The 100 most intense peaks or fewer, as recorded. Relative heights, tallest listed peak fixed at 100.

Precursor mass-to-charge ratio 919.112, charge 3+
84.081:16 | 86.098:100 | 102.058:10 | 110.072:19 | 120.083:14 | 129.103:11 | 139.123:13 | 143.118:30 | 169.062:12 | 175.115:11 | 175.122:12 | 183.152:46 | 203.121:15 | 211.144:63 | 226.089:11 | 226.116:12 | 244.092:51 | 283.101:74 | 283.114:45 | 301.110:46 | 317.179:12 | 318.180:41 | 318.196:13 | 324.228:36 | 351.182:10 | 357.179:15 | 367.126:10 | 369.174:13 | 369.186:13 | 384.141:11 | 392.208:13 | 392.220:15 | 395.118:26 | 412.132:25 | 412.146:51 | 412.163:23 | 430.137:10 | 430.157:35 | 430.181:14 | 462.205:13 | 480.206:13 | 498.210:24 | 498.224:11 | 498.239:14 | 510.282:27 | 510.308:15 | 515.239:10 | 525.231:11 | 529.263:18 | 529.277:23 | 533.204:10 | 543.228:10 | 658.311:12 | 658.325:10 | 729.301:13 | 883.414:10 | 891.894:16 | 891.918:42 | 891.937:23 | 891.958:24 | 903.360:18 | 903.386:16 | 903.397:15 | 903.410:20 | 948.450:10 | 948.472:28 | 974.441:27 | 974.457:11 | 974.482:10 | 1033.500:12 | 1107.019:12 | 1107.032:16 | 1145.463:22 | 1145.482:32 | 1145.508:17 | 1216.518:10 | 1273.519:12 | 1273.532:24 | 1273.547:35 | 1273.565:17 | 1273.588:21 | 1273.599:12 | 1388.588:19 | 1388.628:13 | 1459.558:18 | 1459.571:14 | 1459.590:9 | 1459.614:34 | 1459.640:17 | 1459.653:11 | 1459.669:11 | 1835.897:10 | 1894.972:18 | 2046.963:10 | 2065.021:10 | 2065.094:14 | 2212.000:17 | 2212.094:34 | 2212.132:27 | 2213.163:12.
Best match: EGNEIFGILPLLADGAGNAGGMEHSSAK (confident, 99%)
Intensity explained: 41%; Taxon: Streptomyces globisporus; Precursor neutral mass: 2754.314 Da; Residues whose order the peaks leave open: E1-N3, G7-I8, P10-L12, G17-N18, G20-M22, S25-K28
Explained peaks: 84.081 immonium K-NH3, 86.098 immonium L/I, 110.072 immonium H, 120.083 immonium F, 129.103 y1-H2O, 169.062 b2-H2O, 244.092 internal ADG, 283.101 b3-H2O, 301.110 b3, 318.180 internal IFG, 324.228 internal ILP, 357.179 internal NEI, 392.208 y4, 412.146 b4-H2O, 430.157 b4, 525.231 b5-H2O, 529.277 y5, 658.311 y6, 883.414 y19-NH3 2+, 891.918 y19 2+, 903.397 y9, 948.472 y20 2+, 974.441 y10, 1033.500 y22 2+, 1107.032 y23 2+, 1145.508 y12, 1216.518 y13, 1273.565 y14, 1388.588 y15, 1459.614 y16, 1835.897 b19-NH3

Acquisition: Sample origin: Streptomyces globisporus. Sample details: material: mycelium; setting: rhizosphere isolate of wild medicinal plants; medium: ISP-4 broth; time: 3 days growth; extract: intracellular proteins, tryptic digest. Peptides were generated by digestion with trypsin. The instrument used was TripleTOF 5600.